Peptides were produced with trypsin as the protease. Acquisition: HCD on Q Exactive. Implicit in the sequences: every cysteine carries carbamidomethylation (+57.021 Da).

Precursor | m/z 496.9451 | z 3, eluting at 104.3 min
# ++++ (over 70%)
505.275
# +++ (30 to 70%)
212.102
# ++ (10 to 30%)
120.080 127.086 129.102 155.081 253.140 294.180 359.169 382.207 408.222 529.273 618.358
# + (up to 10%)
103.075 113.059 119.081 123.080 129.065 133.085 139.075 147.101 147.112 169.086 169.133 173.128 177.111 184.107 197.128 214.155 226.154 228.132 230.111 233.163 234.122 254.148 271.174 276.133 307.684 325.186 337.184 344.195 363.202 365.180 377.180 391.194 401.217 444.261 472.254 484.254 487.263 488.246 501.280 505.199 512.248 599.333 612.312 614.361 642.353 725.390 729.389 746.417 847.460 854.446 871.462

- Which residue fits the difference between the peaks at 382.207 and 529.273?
  The two peaks differ by 147.066; this matches phenylalanine (F), residue mass 147.068.

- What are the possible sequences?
  GPVQFITQIPNFK - 99%

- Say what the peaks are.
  [(120.080, "imm(F)"), (127.086, "a2"), (129.102, "y1-H2O"), (147.112, "y1"), (155.081, "b2"), (169.133, "int. PV-CO"), (184.107, "int. PN-CO"), (197.128, "int. PV"), (212.102, "int. PN"), (226.154, "a3"), (228.132, "int. VQ"), (230.111, "int. TQ"), (253.140, "y4 2+"), (254.148, "b3"), (276.133, "int. QF"), (294.180, "y2"), (325.186, "int. PVQ"), (359.169, "int. PNF"), (365.180, "b4-NH3"), (382.207, "b4"), (391.194, "y3-NH3"), (408.222, "y3"), (472.254, "int. PVQF"), (487.263, "y4-H2O"), (488.246, "y4-NH3"), (501.280, "a5"), (505.275, "y4"), (512.248, "b5-NH3"), (529.273, "b5"), (614.361, "a6"), (618.358, "y5"), (642.353, "b6"), (725.390, "b7-H2O"), (729.389, "y6-NH3"), (746.417, "y6"), (847.460, "y7"), (871.462, "b8")]

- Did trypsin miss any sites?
  Zero.